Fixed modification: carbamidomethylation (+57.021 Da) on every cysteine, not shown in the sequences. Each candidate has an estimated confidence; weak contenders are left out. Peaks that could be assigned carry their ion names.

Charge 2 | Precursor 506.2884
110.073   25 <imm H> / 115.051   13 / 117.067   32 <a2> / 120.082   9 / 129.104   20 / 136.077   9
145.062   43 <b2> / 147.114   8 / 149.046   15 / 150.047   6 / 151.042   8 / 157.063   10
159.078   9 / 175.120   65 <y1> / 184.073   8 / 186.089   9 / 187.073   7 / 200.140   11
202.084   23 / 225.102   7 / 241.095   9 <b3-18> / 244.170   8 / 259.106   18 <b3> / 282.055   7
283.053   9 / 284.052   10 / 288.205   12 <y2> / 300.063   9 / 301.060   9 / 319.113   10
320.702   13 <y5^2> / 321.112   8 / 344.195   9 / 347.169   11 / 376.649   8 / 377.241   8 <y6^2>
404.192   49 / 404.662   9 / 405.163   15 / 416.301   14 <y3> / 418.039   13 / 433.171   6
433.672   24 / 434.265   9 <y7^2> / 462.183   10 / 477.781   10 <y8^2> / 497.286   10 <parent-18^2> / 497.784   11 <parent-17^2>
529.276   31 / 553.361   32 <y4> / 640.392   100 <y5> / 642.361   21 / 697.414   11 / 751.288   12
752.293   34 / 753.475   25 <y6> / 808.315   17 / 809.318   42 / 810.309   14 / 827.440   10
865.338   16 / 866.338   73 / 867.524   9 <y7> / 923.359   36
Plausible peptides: {"GSNISHKLR": "99%"}
Modified residues: none; Matched intensity: 39%; Bond coverage: 8 of 8; Protein: V-set and transmembrane domain-containing protein 2-like protein (VSTM2L, Q96N03); Location: 120-128; Stretches of unproven order: none

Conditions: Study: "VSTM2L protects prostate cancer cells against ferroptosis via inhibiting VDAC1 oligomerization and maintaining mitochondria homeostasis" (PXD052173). The sample was taken from Homo sapiens. The study asks how VSTM2L regulates ferroptosis in prostate cancer cells through VDAC1. Flag-tagged VDAC1 or VSTM2L was immunoprecipitated from overexpressing LNCaP cells and co-precipitated proteins were identified by mass spectrometry. The sample: strain: LNCaP; material: cells; health: prostate cancer; genotype: overexpression of 3xFlag-VSTM2L; treatment: anti-Flag pull-down of VSTM2L; extract: anti-Flag immunoprecipitate, gel bands. Protease: trypsin. MS/MS on Q Exactive HF, fragmentation by HCD.